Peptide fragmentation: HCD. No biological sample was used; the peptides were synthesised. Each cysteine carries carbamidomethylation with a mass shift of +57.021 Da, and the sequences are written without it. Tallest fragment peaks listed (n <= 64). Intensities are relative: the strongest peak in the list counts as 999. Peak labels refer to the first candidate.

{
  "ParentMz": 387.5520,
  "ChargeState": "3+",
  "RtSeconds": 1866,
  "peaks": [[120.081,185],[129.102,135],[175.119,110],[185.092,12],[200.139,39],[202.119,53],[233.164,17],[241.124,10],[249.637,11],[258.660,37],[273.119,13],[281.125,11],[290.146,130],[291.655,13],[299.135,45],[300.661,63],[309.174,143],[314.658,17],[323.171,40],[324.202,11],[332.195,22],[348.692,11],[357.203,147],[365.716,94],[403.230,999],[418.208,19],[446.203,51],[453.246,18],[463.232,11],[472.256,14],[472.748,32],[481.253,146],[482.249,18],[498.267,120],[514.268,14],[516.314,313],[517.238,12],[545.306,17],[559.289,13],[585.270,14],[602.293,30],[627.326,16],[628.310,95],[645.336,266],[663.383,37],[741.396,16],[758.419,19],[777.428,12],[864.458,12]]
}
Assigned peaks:
  120.081 immonium F
  175.119 y1
  185.092 internal PS
  200.139 b2
  202.119 y3 2+
  241.124 b5-NH3 2+
  249.637 b5 2+
  258.660 y4 2+
  273.119 y2-NH3
  281.125 internal PSN-H2O
  290.146 y2
  299.135 internal PSN
  314.658 b6-NH3 2+
  323.171 b6 2+
  332.195 y5 2+
  403.230 y3
  446.203 internal PSNF
  472.256 y8-H2O 2+
  472.748 y8-NH3 2+
  498.267 b5
  516.314 y4
  545.306 y9 2+
  559.289 internal PSNFL
  627.326 b6-H2O
  628.310 b6-NH3
  645.336 b6
  663.383 y5
  741.396 b7-NH3
  758.419 b7
  777.428 y6
  864.458 y7
Peptide: AKPSNFLLDR
Confidence: 99%
Mods: none
Formula: C52H85N15O15
Monoisotopic mass: 1159.6350 Da
Precursor error: -0.7 ppm
Intensity explained: 75%